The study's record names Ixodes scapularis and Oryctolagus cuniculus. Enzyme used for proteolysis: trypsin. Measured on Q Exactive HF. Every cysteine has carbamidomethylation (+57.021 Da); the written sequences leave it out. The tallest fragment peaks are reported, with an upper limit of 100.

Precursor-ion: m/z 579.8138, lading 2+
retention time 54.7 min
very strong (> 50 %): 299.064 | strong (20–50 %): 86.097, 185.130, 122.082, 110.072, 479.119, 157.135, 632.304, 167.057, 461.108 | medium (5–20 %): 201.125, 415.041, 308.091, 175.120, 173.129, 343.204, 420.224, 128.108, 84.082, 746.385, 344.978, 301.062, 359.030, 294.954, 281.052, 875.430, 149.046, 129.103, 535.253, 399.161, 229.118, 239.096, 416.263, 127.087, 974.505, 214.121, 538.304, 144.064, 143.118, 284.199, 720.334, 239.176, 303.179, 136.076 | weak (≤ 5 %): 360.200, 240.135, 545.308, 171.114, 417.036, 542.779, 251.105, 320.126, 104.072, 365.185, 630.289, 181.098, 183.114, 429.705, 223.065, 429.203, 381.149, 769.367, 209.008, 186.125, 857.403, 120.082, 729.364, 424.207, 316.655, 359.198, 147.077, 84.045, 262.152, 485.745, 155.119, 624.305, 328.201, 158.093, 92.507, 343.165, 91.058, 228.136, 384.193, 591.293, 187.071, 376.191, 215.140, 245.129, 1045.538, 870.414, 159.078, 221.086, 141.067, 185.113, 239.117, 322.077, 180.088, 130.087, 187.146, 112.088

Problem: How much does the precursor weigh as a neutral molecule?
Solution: It comes to 1157.613 Da, via (m/z − 1.00728) × 2.

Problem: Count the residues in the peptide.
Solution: Peptide length = 10 residues.

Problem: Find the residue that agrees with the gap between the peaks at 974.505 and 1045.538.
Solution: The observed gap, 71.033, agrees with the residue mass of alanine (A), 71.037.

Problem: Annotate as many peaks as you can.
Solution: y1 = 175.120, y2 = 303.179, y3 = 416.263, y4 = 545.308, y6 = 746.385, y7 = 875.430, y8 = 974.505, y9 = 1045.538, b2 = 185.130, b3 = 284.199, y1-17 = 158.093, y6-17 = 729.364, y6-17^2+ = 365.185, y7-17^2+ = 429.705, a2 = 157.135, internal VEN = 343.165, imm E-18 = 84.045, imm L/I = 86.097, imm R-17 = 112.088

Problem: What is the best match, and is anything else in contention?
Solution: LAVENSELQR (prob. 99%)

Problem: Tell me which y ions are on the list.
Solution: y1, y2, y3, y4, y6, y7, y8 and y9.

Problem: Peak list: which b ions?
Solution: b2 and b3.

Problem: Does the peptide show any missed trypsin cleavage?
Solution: Missed sites: 0.

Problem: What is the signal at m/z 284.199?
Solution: m/z 284.199: b3, the first 3 residues (LAV), charge 1+.